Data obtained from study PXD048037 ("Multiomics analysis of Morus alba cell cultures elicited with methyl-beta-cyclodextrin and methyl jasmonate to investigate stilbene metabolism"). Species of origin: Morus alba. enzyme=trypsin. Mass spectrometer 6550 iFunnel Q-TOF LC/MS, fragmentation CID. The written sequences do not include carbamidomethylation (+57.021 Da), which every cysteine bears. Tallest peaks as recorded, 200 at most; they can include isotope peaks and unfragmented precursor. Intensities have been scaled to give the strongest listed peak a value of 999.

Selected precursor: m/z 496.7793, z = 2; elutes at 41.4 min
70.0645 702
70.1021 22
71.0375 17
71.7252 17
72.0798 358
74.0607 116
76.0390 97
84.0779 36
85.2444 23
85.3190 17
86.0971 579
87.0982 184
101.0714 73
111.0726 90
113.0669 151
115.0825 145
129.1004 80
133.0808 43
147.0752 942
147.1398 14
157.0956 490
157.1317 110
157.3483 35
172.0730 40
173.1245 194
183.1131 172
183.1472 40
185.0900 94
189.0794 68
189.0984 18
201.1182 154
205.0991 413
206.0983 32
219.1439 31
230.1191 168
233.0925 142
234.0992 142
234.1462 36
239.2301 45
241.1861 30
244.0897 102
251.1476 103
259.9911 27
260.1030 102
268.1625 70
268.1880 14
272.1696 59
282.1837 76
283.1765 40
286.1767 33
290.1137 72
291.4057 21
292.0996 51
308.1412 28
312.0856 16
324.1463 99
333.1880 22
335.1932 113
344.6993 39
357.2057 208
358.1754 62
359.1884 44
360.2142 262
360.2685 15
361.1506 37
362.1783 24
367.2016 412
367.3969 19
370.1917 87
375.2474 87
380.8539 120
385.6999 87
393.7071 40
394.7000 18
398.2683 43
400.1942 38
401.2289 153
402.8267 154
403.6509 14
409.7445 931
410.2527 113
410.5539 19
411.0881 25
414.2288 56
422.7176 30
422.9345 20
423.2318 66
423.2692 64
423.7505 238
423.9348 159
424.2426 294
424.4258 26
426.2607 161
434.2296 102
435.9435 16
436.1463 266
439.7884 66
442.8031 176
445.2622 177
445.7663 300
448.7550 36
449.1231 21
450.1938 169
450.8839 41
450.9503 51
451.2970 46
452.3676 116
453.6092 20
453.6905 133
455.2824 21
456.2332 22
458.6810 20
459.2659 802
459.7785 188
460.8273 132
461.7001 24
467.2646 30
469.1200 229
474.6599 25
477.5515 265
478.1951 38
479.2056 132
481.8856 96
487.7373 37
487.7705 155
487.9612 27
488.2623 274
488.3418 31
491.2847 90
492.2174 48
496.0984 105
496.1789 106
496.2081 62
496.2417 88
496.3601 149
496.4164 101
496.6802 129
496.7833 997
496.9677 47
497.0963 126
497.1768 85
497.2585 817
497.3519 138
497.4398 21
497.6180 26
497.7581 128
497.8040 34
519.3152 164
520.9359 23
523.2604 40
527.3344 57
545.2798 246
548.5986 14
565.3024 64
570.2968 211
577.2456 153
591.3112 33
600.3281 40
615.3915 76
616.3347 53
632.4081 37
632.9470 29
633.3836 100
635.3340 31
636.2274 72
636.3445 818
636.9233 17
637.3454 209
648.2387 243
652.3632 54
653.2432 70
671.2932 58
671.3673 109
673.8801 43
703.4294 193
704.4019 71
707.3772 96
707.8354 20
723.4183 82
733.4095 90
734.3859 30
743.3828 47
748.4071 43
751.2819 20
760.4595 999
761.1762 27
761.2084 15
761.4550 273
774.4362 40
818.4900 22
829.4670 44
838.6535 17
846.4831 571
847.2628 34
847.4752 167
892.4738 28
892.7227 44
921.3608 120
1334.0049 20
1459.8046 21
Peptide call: TMGALALTSK (60%)
Neutral mass: 991.544 Da
Fragment assignments: 74.06: a1 | 86.10: imm. L/I | 205.10: a2 | 233.09: b2 | 234.15: y2 | 290.11: b3 | 335.19: y3 | 361.15: b4 | 456.23: b5-H2O | 487.77: parent-H2O²⁺ | 488.26: parent-NH3²⁺ | 519.32: y5 | 545.28: b6 | 632.41: y6 | 703.43: y7 | 760.46: y8